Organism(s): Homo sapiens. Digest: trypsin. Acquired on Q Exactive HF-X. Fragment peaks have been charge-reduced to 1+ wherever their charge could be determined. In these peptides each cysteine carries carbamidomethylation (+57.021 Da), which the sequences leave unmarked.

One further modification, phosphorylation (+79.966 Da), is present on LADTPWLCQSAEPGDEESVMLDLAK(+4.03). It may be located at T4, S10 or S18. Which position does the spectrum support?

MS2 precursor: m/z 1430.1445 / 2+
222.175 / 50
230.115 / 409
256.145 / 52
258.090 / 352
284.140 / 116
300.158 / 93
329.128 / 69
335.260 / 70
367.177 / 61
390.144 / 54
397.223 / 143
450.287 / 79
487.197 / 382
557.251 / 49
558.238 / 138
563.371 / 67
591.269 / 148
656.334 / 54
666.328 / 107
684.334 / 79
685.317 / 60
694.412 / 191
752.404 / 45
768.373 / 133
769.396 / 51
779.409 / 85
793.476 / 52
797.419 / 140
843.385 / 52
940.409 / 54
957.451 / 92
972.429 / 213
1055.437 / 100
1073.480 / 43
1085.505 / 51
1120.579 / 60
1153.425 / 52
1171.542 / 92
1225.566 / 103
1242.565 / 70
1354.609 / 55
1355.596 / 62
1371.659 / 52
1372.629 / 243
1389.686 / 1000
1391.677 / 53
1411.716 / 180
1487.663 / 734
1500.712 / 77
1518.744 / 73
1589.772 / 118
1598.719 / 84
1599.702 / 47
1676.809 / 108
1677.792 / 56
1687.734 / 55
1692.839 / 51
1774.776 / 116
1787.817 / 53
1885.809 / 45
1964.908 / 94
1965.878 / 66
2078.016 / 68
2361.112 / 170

Compatible with b12 at 1372.629, y13 at 1487.663 and y15 at 1687.734: S18. Not compatible: S10. Ion(s) b7 at 797.419, b12 at 1372.629 and y13 at 1487.663: match for S18, no match for T4. S18 is the site: LADTPWLCQSAEPGDEES(+79.97)VMLDLAK(+4.03).

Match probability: 99%
Peaks accounted for:
y13-H3PO4 1389.686
y13 1487.663
b12 1372.629
y6 694.412
y21-H3PO4 2361.112
int(PWL) 397.223
b7 797.419
y15-H3PO4 1589.772
y16 1774.776
int(PW) 284.140
y16-H3PO4 1676.809
b6-H2O 666.328
b11-H2O 1225.566
y18-H3PO4 1964.908
b3 300.158
b8 957.451
b7-H2O 779.409
b6 684.334
y4 450.287
y14-H3PO4 1518.744
y3 335.260
y5 563.371
b12-NH3 1355.596
int(PWLCQ) 685.317
y10-H3PO4 1120.579
y15 1687.734
b12-H2O 1354.609
y7 793.476
int(PW-CO) 256.145
b9 1085.505
y2 222.175
int(PWLC) 557.251
y17-NH3 1885.809